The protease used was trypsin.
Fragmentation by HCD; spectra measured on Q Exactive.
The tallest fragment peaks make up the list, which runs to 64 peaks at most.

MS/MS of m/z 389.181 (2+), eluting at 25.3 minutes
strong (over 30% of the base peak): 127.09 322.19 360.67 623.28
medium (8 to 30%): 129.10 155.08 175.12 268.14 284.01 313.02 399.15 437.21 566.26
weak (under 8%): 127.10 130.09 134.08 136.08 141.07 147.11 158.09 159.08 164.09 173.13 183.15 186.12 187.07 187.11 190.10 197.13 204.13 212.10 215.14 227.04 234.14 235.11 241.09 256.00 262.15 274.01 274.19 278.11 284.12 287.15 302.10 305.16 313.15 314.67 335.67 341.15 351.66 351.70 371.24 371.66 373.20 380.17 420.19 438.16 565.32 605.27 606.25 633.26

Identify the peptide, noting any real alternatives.
GPGEDFR
Est. probability: 0.99
Other contenders: n/a

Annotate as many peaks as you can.
175.12 (y1), 322.19 (y2), 437.21 (y3), 566.26 (y4), 623.28 (y5), 360.67 (y6²⁺), 155.08 (b2), 212.10 (b3), 341.15 (b4), 158.09 (y1-NH3), 305.16 (y2-NH3), 420.19 (y3-NH3), 605.27 (y5-H2O), 606.25 (y5-NH3), 351.66 (y6-H2O²⁺), 438.16 (b5-H2O), 127.09 (a2), 313.15 (a4), 380.17 (precursor-H2O²⁺), 159.08 (internal-GE-CO), 187.07 (internal-GE), 284.12 (internal-PGE), 302.10 (internal-GED), 399.15 (internal-PGED)